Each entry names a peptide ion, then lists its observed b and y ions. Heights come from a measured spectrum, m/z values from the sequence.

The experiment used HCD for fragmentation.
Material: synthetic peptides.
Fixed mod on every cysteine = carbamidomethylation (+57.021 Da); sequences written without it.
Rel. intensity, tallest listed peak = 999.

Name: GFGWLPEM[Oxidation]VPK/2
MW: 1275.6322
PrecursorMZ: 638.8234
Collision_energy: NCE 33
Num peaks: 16
147.113 206 y1+
205.097 191 b2+
244.166 278 y2+
262.119 136 b3+
343.234 63 y3+
358.686 75 y6++
415.228 48 y7++
448.198 137 b4+
490.269 57 y4+
561.282 101 b5+
610.313 32 y10++
619.312 53 y5+
716.365 999 y6+
829.449 336 y7+
1015.528 56 y8+
1072.550 79 y9+

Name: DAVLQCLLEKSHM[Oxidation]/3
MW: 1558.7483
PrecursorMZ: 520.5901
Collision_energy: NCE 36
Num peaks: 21
166.053 232 y1+
187.071 999 b2+
259.623 4 y4++
286.140 407 b3+
303.112 154 y2+
324.145 8 y5++
380.687 47 y6++
390.144 155 y3+
399.224 32 b4+
437.229 34 y7++
517.244 299 y8++
518.239 203 y4+
581.273 326 y9++
637.815 592 y10++
647.282 172 y5+
687.349 182 y11++
722.868 6 y12++
760.366 201 y6+
873.450 113 y7+
1033.480 155 y8+
1161.539 8 y9+

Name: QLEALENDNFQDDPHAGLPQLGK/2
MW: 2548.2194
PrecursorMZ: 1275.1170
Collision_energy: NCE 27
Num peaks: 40
204.134 23 y2+
242.150 42 b2+
317.218 58 y3+
371.193 45 b3+
442.230 59 b4+
445.277 12 y4+
542.330 490 y5+
555.314 49 b5+
655.414 34 y6+
684.356 49 b6+
712.435 130 y7+
783.472 105 y8+
798.399 18 b7+
818.908 28 y15++
913.426 55 b8+
920.531 26 y9+
933.442 39 y17++
997.964 45 y18++
1017.584 999 y10+
1027.469 18 b9+
1054.506 45 y19++
1090.024 59 y20++
1132.611 108 y11+
1154.546 47 y21++
1173.553 13 b21++
1174.537 35 b10+
1202.064 21 b22++
1211.088 14 y22++
1247.638 52 y12+
1302.596 13 b11+
1375.696 44 y13+
1417.623 37 b12+
1522.765 35 y14+
1532.650 169 b13+
1636.808 56 y15+
1751.835 29 y16+
1766.762 14 b15+
1837.799 13 b16+
1865.878 57 y17+
1994.920 26 y18+

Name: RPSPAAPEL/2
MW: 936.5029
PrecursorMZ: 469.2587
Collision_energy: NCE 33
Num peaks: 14
132.102 128 y1+
219.627 5 b4++
254.161 21 b2+
255.145 5 b5++
261.145 27 y2+
290.664 23 b6++
339.190 21 b7++
341.193 18 b3+
358.197 250 y3+
429.234 10 y4+
509.283 154 b5+
580.320 999 b6+
677.373 7 b7+
806.416 256 b8+

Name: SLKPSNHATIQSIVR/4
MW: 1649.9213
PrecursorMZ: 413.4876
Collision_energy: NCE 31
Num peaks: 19
175.119 498 y1+
194.139 20 y3++
201.123 230 b2+
257.155 195 b5++
274.187 849 y2+
312.835 16 b9+++
329.218 23 b3+
382.706 319 b7++
387.271 316 y3+
409.226 14 y11+++
418.225 317 b8++
468.749 674 b9++
474.303 999 y4+
525.291 69 b10++
589.320 45 b11++
602.362 95 y5+
627.346 61 b6+
764.405 41 b7+
835.442 35 b8+

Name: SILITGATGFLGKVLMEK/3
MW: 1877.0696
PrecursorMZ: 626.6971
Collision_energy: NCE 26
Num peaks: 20
147.113 38 y1+
201.123 337 b2+
276.155 13 y2+
314.207 305 b3+
407.196 23 y3+
427.292 50 b4+
520.280 11 y4+
528.339 17 b5+
561.323 13 y10++
611.847 40 y11++
647.365 41 y12++
675.876 263 y13++
726.400 999 y14++
782.942 560 y15++
804.465 31 y7+
839.484 842 y16++
917.549 20 y8+
1064.617 11 y9+
1121.639 23 y10+
1222.686 13 y11+

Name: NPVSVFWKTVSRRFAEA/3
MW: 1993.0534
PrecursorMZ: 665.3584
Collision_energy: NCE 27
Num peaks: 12
212.103 88 b2+
311.171 171 b3+
398.203 37 b4+
518.780 24 y9++
582.828 26 y10++
675.867 62 y11++
749.402 231 y12++
749.405 231 y6+
798.936 181 y13++
842.452 999 y14++
891.986 330 y15++
940.513 82 y16++

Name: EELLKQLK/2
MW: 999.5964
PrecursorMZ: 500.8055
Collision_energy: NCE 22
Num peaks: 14
147.113 692 y1+
259.092 866 b2+
260.197 274 y2+
371.763 676 y6++
372.177 420 b3+
388.255 312 y3+
436.284 474 y7++
485.261 201 b4+
516.350 820 y4+
613.356 31 b5+
629.434 738 y5+
741.414 172 b6+
742.519 999 y6+
854.498 618 b7+

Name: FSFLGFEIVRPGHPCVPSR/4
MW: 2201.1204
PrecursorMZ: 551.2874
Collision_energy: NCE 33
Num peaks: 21
175.119 155 y1+
235.108 427 b2+
358.181 611 y6++
359.204 76 y3+
382.176 56 b3+
458.272 57 y4+
503.748 71 y9++
550.956 195 y14+++
569.963 598 y15+++
581.799 112 y10++
607.658 252 y16+++
618.303 71 y5+
631.333 184 y11++
687.875 237 y12++
715.356 262 y6+
744.393 68 b13++
752.396 441 y13++
825.930 201 y14++
854.441 999 y15++
910.983 278 y16++
1006.489 65 y9+